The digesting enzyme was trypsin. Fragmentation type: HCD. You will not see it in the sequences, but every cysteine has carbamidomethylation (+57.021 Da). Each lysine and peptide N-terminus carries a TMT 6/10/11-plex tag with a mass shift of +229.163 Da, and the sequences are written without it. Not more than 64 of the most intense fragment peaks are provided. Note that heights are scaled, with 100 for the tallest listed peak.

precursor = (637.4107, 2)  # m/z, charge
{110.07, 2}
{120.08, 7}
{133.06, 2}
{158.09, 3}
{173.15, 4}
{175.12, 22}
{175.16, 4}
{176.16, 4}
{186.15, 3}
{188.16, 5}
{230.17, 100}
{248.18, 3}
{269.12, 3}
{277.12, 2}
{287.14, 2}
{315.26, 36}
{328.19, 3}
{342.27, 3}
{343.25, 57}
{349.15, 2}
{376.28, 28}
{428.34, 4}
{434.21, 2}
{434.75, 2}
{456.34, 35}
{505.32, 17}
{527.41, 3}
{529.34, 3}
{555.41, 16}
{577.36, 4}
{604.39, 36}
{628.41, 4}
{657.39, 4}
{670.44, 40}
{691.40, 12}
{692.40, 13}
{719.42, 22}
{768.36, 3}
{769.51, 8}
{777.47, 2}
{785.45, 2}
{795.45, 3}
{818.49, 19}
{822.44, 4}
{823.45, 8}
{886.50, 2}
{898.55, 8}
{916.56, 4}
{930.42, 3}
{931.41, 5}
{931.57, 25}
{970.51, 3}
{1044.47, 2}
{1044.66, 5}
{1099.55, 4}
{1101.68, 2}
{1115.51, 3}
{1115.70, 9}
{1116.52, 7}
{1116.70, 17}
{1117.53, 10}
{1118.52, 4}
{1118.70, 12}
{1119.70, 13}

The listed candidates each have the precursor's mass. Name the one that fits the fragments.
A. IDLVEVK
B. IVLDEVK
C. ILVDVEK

C (ILVDVEK). Tally of matched b and y ions: 6 for A, 8 for B and 12 for C.

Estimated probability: 0.99
Labelled peaks: y1 = 376.28; y2 = 505.32; y3 = 604.39; y4 = 719.42; y5 = 818.49; y6 = 931.57; b1 = 343.25; b2 = 456.34; b3 = 555.41; b4 = 670.44; b5 = 769.51; b6 = 898.55; a1 = 315.26; a2 = 428.34; a3 = 527.41; precursor-H2O++ = 628.41; internal LVD = 328.19; intact tag = 230.17
Further peaks fit a co-eluting peptide: LYANMFER/2 at m/z 636.83, with y1 = 175.12; b3 = 577.36; b4 = 691.40; b5 = 822.44; y7 = 930.42